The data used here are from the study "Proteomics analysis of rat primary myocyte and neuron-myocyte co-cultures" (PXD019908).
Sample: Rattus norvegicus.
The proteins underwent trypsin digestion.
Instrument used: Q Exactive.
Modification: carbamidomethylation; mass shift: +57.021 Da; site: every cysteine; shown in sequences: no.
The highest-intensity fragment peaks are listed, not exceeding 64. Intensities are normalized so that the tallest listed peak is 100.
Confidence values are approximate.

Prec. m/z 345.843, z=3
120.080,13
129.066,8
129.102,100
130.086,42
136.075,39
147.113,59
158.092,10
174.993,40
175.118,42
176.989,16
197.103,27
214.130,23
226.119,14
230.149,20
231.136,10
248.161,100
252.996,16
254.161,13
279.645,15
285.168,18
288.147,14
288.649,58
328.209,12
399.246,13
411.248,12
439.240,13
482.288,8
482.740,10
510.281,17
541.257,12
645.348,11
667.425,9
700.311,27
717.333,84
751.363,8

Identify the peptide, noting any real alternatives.
AGRPQYDTK (0.99)

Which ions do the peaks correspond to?
147.11 y1
248.16 y2
751.36 y6
482.74 y8^2
129.07 b2
285.17 b3
510.28 b5
129.10 y1-H2O
130.09 y1-NH3
230.15 y2-H2O
231.14 y2-NH3
482.29 a5
439.24 internal GRPQ
136.08 immonium Y

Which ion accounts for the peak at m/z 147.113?
m/z 147.113 is assigned as y1, that is, the last residue (K), charge 1+.

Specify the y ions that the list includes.
y1, y2, y6 and y8.